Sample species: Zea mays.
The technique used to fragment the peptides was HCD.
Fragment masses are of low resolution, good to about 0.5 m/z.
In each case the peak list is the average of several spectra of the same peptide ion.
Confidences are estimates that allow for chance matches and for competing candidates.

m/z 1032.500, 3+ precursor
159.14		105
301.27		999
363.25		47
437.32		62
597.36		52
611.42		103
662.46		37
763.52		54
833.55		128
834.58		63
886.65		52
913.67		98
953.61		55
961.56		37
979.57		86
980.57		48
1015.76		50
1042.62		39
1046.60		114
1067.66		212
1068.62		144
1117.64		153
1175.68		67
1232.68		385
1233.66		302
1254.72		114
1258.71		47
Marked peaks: 301.27 [y3 +PGK], 662.46 [y6 +N[Deamidated]FV], 763.52 [y7 +T], 1068.62 [y10 +AYA], 1254.72 [y11 +W], 1046.60 [b10], 1117.64 [b11 +A], 1232.68 [b12 +D], 979.57 [y9-18], 159.14 [imm. W], 1233.66 [b12 iso1]
Assignment: GPVENLADHLADPVNNNAWAYATN[Deamidated]FVPGK
Est. probability: 40%
Alternatives: GPVENLADHLADPVNNN[Deamidated]AWAYATNFVPGK 20%; GPVENLADHLADPVN[Deamidated]NNAWAYATNFVPGK 15%; GPVENLADHLADPVNN[Deamidated]NAWAYATNFVPGK 15%